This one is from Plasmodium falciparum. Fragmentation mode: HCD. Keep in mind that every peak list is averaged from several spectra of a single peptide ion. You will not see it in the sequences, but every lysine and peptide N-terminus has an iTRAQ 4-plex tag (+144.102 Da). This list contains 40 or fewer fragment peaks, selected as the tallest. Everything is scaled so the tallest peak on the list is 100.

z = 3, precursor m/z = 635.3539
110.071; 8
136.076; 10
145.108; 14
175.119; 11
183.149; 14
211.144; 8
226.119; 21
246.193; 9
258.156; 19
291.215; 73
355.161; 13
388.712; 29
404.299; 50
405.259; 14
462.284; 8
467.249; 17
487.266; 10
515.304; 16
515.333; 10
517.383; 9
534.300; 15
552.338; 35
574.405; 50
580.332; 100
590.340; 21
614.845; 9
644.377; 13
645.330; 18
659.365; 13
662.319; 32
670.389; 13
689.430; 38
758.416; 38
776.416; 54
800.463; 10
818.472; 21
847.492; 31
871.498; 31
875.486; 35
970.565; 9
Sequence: HQGLPQEVLNENLLR
Probability correct: 0.99
Modified residues: only the fixed ones; Formula: C80[13C]3H138N25[15N]O25; Share of listed intensity explained: 31%; Cleavages seen: 8 of 14
Ion assignments: 175.119 = y(1) | 515.333 = y(4) | 644.377 = y(5) | 758.416 = y(6) | 871.498 = y(7) | 970.565 = y(8) | 467.249 = b(3) | 580.332 = b(4) | 552.338 = a(4) | 355.161 = int PQE | 110.071 = imm H | 145.108 = intact tag